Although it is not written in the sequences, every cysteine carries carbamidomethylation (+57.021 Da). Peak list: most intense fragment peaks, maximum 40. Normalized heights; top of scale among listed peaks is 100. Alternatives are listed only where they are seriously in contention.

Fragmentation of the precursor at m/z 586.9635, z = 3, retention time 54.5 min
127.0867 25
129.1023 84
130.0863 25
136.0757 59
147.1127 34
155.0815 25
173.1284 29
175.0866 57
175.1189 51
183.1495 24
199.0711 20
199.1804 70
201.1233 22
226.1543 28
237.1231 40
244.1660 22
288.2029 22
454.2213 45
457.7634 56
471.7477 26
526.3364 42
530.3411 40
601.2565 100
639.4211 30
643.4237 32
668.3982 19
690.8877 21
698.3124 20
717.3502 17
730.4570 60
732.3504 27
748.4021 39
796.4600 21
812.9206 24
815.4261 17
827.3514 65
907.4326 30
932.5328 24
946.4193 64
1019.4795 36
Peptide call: AEREDPEW[+15.9949]SLNIKR (fairly high, 90%)
Theoretical neutral mass: 1757.8697 Da | Precursor mass error: -0.6 ppm | Neutral mass: 1757.869 Da | Residues the ladder does not order: A1-D5, N11-K13
Matched peaks:
- 601.2565: b5
- 827.3514: b7
- 730.4570: y6
- 457.7634: y7-H2O²⁺
- 175.1189: y1
- 530.3411: y4
- 643.4237: y5
- 932.5328: y7
- 698.3124: b6

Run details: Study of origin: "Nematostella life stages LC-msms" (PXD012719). Sample: Nematostella vectensis. Cleavage enzyme: trypsin. Spectra from Q Exactive, fragmentation method HCD.